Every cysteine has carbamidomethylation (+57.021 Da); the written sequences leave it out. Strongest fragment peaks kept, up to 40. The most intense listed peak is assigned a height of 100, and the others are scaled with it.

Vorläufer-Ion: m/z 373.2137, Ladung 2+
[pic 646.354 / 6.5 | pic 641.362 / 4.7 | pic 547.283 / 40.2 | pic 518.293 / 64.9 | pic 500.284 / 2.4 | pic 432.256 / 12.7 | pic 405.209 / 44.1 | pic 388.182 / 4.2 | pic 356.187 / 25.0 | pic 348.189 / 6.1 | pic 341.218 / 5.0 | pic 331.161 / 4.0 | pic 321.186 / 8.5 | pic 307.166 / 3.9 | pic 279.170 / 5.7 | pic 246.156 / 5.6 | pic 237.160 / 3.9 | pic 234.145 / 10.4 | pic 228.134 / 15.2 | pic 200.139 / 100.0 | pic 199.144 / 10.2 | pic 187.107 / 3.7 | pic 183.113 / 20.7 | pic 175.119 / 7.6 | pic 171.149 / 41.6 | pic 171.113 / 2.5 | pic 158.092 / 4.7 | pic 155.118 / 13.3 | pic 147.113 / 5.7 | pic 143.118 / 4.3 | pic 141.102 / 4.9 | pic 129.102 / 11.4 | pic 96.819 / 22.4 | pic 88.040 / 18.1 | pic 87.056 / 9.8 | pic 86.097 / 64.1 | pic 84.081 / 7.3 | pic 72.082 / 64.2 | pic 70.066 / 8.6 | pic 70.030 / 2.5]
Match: NLLGNSK
Reliability: high
Could also be: none
Modified residues: none | Calculated mass: 744.4130 Da | Error: -0.2 ppm | Share of listed intensity explained: 52% | Cleavages seen: 5 of 6 | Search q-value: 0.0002 | Measured neutral mass: 744.413 Da | Order not shown by the fragments: N1-L2
Assigned peaks:
* 84.081 = Imm-K-NH3
* 86.097 = Imm-L/I
* 87.056 = a1+
* 129.102 = y1-H2O+
* 143.118 = int LG-CO
* 147.113 = y1+
* 171.113 = int LG
* 200.139 = a2+
* 228.134 = b2+
* 234.145 = y2+
* 331.161 = y3-NH3+
* 341.218 = b3+
* 348.189 = y3+
* 388.182 = y4-NH3+
* 405.209 = y4+
* 500.284 = y5-H2O+
* 518.293 = y5+

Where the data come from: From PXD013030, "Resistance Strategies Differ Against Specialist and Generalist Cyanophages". Experimental condition: organism: Synechococcus; treatment: uninfected. Digested with trypsin. Instrument: Q Exactive (fragmentation by HCD).